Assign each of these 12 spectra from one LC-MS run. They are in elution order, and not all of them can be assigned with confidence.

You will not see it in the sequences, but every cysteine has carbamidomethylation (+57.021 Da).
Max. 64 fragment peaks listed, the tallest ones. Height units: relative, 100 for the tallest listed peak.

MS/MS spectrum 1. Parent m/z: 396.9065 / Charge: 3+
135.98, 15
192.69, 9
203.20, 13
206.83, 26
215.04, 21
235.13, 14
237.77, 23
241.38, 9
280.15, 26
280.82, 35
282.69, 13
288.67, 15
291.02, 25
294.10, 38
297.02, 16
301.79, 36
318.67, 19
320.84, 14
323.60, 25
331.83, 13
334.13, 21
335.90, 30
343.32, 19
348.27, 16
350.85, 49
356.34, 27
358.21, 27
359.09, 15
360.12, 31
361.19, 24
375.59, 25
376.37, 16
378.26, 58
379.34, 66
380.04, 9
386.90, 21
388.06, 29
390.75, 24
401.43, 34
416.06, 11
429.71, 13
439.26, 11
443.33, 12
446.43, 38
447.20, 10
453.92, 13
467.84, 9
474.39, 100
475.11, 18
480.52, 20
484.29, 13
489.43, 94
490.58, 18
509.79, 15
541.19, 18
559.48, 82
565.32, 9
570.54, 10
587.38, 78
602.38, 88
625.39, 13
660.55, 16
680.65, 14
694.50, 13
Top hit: M[+15.9949]KVVLLENVK
Match confidence: moderate, 75%
Other candidates: nothing close
Peak annotations:
- b4++, 237.77
- b5++, 294.10
- y5++, 301.79
- b6++, 350.85
- y6++ or b3-NH3, 358.21
- y3, 360.12
- b4, 474.39
- y4, 489.43
- y4 isotope, 490.58
- b5, 587.38
- y5, 602.38

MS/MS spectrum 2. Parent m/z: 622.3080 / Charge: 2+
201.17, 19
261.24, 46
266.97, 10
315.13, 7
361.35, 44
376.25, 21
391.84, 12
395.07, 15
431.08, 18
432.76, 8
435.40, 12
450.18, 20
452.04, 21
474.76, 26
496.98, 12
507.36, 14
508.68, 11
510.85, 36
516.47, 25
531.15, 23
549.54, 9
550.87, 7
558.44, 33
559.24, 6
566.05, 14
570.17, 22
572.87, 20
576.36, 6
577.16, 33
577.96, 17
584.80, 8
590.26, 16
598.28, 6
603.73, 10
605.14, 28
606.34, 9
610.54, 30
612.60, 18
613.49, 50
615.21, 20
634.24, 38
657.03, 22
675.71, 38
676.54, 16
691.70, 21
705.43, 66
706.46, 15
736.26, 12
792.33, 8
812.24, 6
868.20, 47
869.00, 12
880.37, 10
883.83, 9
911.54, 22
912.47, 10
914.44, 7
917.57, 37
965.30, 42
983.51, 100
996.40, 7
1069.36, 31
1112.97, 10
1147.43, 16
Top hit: IFDYATTAEGR
Match confidence: high, 90%
Other candidates: nothing close
Molecular formula: C55H82N14O19
Calculated monoisotopic mass: 1242.5881 Da
Organism: Acetobacterium wieringae
Peak annotations:
- b2, 261.24
- y3, 361.35
- b3, 376.25
- y10++, 566.05
- b5, 610.54
- precursor-H2O++, 613.49
- y6, 634.24
- y7, 705.43
- y7 isotope, 706.46
- b7, 812.24
- y8, 868.20
- y9, 983.51
- b10, 1069.36

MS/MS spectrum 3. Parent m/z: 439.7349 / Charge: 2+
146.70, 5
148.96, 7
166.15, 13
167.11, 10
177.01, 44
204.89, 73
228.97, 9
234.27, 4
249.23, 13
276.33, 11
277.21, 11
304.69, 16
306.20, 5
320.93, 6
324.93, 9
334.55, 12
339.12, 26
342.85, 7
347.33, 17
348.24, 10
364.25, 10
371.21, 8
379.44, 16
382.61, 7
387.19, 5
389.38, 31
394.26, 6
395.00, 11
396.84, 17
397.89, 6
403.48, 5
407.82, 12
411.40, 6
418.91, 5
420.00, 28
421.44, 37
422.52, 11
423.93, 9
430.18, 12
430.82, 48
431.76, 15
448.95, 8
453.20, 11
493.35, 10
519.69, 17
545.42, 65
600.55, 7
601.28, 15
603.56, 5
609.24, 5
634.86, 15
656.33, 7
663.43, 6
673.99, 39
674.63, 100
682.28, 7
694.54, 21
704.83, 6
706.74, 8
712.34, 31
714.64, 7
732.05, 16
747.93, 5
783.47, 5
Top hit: GFEGVLEK
Match confidence: moderate, 65%
Other candidates: nothing close
Peak annotations:
- a2, 177.01
- b2, 204.89
- y2, 276.33
- a3, 306.20
- y3-H2O, 371.21
- y3, 389.38
- y7++, 411.40
- precursor-H2O++, 430.82
- y5, 545.42
- y6-H2O, 656.33
- y6, 674.63

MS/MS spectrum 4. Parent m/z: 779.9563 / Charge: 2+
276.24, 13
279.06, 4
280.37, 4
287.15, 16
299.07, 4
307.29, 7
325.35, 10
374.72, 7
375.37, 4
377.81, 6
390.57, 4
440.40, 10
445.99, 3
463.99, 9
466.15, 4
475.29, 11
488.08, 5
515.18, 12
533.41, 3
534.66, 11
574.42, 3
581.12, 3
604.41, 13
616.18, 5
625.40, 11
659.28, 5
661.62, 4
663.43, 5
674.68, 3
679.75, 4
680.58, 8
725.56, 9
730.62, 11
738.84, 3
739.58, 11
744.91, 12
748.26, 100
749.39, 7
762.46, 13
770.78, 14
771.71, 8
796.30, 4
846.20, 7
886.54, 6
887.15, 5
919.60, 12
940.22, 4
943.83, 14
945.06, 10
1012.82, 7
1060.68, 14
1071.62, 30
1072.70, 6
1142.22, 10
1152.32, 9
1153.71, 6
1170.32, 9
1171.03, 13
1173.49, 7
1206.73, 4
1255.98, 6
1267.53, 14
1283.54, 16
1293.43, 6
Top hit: M[+15.9949]KLVQGNLIATNLK
Match confidence: high, 95%
Other candidates: nothing close
Molecular formula: C68H123N19O20S
Calculated monoisotopic mass: 1557.8912 Da
Organism: Anaerotignum neopropionicum
Peak annotations:
- b2, 276.24
- y4, 475.29
- y6, 659.28
- y8, 886.54
- y9, 943.83
- y10, 1071.62
- y10 isotope, 1072.70
- y11-NH3, 1153.71

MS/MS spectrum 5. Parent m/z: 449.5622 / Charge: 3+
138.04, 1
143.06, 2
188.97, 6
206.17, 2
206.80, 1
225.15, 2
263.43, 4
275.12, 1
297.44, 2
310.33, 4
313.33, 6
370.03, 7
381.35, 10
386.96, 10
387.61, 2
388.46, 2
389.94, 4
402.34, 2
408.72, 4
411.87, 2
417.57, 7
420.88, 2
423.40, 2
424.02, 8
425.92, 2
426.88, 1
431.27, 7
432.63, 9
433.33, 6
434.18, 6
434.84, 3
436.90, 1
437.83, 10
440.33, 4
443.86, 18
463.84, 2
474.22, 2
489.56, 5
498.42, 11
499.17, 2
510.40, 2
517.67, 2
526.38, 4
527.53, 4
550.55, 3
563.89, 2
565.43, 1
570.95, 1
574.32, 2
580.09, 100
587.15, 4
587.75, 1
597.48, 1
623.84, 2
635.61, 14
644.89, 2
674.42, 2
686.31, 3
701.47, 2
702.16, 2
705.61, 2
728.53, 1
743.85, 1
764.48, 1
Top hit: STYQELVDHVR
Match confidence: very high, 98%
Other candidates: nothing close
Molecular formula: C58H91N17O20
Calculated monoisotopic mass: 1345.6626 Da
Peak annotations:
- b2, 188.97
- y5++, 313.33
- y9-NH3+++ or y9-H2O+++, 381.35
- y9+++, 386.96
- precursor-H2O+++, 443.86
- y8++, 498.42
- y4, 526.38
- y9++, 580.09

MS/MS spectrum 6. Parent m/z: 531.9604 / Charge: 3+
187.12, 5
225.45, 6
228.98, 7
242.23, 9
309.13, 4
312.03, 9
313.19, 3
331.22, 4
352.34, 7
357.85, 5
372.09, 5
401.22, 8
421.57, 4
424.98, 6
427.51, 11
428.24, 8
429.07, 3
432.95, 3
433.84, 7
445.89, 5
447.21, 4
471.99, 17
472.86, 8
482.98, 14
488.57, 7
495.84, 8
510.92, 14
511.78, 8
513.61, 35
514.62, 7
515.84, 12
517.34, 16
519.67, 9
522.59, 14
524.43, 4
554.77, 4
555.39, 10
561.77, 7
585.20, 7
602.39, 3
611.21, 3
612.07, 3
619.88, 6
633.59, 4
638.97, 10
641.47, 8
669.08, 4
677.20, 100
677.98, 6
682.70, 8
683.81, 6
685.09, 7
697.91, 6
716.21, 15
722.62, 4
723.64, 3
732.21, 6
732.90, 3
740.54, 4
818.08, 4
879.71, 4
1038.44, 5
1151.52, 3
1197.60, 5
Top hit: LKGKEIQVSDAYSR
Match confidence: high, 90%
Other candidates: nothing close
Molecular formula: C69H116N20O23
Calculated monoisotopic mass: 1592.8522 Da
Organism: Acetobacterium wieringae
Peak annotations:
- b2, 242.23
- b4, 427.51
- y9-H2O++, 510.92
- y9++, 519.67
- y5, 611.21
- a6, 641.47
- y12++, 677.20
- y9, 1038.44

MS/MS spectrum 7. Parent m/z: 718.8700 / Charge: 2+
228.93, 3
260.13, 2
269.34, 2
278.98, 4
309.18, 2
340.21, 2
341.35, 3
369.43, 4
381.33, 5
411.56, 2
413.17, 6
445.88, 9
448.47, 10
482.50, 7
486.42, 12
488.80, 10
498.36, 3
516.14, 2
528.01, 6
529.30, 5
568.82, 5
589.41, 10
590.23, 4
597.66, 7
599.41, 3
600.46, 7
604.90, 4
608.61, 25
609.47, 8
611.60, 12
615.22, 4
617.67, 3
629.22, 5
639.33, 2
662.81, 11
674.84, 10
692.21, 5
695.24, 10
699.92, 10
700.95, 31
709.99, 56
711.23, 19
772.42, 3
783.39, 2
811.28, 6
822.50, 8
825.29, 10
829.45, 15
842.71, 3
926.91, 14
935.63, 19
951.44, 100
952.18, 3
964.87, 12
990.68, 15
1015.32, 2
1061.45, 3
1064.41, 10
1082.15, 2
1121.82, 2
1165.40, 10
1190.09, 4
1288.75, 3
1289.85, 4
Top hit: VGDTIEITCSLTK
Match confidence: moderate, 80%
Other candidates: nothing close
Peak annotations:
- y4, 448.47
- b5, 486.42
- y5, 608.61
- y5 isotope, 609.47
- b6, 615.22
- precursor-H2O++, 709.99
- y7, 822.50
- b8, 829.45
- y8, 951.44
- y9, 1064.41
- y10, 1165.40

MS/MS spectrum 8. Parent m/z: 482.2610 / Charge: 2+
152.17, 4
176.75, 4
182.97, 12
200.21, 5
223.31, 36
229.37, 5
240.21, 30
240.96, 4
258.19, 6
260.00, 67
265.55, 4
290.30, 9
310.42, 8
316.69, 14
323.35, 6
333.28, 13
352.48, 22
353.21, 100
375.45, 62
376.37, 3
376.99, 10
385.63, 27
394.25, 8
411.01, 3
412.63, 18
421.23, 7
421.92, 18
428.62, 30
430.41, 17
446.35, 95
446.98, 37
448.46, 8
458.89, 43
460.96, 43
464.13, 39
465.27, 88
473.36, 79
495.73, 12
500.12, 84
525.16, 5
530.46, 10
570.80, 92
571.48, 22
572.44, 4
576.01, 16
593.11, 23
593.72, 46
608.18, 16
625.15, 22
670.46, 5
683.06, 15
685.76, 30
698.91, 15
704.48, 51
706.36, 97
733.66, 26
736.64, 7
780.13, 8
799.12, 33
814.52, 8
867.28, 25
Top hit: EQLFADLK
Match confidence: moderate, 75%
Other candidates: nothing close
Peak annotations:
- b2-H2O, 240.21
- b2, 258.19
- b3-H2O, 353.21
- y3, 375.45
- y3 isotope, 376.37
- y4, 446.35
- precursor-H2O++, 473.36
- b5-H2O, 571.48
- b6, 704.48
- y6, 706.36

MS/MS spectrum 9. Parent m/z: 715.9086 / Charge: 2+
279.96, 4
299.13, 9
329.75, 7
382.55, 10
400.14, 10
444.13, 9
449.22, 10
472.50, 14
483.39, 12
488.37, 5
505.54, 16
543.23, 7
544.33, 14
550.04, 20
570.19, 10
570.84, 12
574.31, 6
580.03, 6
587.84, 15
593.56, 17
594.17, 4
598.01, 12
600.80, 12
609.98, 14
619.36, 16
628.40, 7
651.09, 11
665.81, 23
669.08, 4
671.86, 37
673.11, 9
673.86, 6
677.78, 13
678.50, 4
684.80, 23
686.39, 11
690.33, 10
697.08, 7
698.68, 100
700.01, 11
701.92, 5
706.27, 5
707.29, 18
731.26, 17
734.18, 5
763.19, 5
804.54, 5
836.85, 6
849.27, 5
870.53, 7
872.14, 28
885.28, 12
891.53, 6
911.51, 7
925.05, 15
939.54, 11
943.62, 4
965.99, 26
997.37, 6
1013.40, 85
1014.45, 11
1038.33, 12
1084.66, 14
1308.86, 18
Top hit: GIFVAVINPLEMK
Match confidence: very low, 25%
Other candidates: nothing close
Peak annotations:
- y8++, 472.50
- b5, 488.37
- y12-H2O++, 678.50
- y6, 731.26
- b9, 911.51
- y8, 943.62

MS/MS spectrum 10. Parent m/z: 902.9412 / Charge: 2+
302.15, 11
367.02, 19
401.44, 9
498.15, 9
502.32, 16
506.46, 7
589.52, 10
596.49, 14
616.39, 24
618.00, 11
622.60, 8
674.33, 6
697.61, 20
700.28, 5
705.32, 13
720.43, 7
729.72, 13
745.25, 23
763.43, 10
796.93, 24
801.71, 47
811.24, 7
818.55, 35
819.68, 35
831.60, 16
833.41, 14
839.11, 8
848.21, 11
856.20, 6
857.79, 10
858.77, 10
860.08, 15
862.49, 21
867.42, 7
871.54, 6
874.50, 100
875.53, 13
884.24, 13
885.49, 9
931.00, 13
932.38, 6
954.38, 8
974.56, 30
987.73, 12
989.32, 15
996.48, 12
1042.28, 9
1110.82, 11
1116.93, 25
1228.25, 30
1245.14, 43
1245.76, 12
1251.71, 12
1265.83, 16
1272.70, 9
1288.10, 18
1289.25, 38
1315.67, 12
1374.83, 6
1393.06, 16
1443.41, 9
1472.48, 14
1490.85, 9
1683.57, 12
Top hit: LALDM[+15.9949]EEIENDDLIR
Match confidence: very high, 98%
Other candidates: nothing close
Molecular formula: C75H125N19O30S
Calculated monoisotopic mass: 1803.8560 Da
Peak annotations:
- y3, 401.44
- y6, 745.25
- y13++, 811.24
- b7, 818.55
- y7, 874.50
- y7 isotope, 875.53
- y8, 987.73
- y10, 1245.76
- b11-NH3, 1272.70
- y11-H2O, 1374.83

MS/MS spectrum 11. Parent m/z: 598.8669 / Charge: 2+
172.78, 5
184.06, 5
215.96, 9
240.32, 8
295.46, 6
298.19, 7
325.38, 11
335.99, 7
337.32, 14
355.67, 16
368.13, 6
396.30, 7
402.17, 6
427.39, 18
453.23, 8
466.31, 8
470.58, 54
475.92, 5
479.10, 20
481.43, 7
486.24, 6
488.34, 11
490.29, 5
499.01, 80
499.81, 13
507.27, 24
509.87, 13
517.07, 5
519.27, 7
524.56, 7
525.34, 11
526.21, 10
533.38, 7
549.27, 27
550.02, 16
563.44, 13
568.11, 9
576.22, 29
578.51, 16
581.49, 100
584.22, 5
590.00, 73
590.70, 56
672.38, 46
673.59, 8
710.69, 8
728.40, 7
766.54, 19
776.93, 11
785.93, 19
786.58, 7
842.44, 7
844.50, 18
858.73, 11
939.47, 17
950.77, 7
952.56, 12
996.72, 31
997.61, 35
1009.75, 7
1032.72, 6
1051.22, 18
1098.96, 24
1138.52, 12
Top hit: VTGPGLALEIVK
Match confidence: high, 95%
Other candidates: nothing close
Molecular formula: C55H97N13O16
Calculated monoisotopic mass: 1195.7176 Da
Organism: Anaerotignum neopropionicum
Peak annotations:
- b3-H2O, 240.32
- b4-H2O, 337.32
- y9++, 470.58
- y4, 488.34
- y10++, 499.01
- b6-H2O, 507.27
- b6, 525.34
- b7-H2O, 578.51
- precursor-H2O++, 590.00
- y6, 672.38
- y8, 842.44
- y9, 939.47
- y10, 996.72
- b11-H2O, 1032.72

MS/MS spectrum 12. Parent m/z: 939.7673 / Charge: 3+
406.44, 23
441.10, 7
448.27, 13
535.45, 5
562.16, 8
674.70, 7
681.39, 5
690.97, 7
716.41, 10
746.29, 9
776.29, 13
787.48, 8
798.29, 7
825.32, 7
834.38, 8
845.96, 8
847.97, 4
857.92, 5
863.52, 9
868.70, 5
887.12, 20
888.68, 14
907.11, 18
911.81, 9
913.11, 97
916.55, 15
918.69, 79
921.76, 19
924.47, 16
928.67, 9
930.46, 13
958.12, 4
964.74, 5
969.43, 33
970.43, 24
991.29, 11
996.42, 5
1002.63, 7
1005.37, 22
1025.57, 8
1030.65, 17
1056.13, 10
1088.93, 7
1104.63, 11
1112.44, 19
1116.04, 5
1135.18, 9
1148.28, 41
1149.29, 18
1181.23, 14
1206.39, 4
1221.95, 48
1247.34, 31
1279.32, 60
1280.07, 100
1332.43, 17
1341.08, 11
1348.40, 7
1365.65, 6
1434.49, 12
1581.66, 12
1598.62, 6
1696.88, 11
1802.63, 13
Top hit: M[+15.9949]IDM[+15.9949]ANTALETCEGDIIFLNDRDK
Match confidence: high, 90%
Other candidates: nothing close
Molecular formula: C116H189N31O44S3
Calculated monoisotopic mass: 2816.2667 Da
Peak annotations:
- b14-H2O++, 776.29
- y13++, 798.29
- y15++, 913.11
- y16++, 969.43
- y8-H2O, 1002.63
- y17++, 1005.37
- y19++, 1112.44
- y20++, 1148.28
- b11-NH3, 1206.39
- y21++, 1221.95
- y22++, 1279.32
- b12-H2O, 1365.65
- y12, 1434.49

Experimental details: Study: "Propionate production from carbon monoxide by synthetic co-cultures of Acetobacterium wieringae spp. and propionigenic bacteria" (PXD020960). Species in the dataset: Acetobacterium wieringae and Anaerotignum neopropionicum DSM 3847. The study asks how a synthetic co-culture of the carboxydotrophic acetogen Acetobacterium wieringae strain JM and the propionigenic Anaerotignum neopropionicum converts carbon monoxide into propionate. Co-cultures grown on CO with acetate were sampled for proteomics at the acetogenic phase (day 4) and at later propionigenic phases (days 11 and 15); gel lanes were cut into slices and measured separately. Conditions of this sample: strain: Acetobacterium wieringae strain JM + Anaerotignum neopropionicum DSM 3847; material: cell pellet; treatment: carbon monoxide with 20 mM acetate; medium: basal medium with 1 mM formate, 0.1 g/L yeast extract, 20 mM acetate, CO/N2/CO2 (50:30:20) headspace; time: day 15; extract: SDS lysate, in-gel trypsin digest; fraction: gel slice 4. Protease for the digest: trypsin. Mass spectrometer: LTQ Orbitrap. Fragmentation method: CID. The fragment scans are low resolution (about ±0.5 m/z).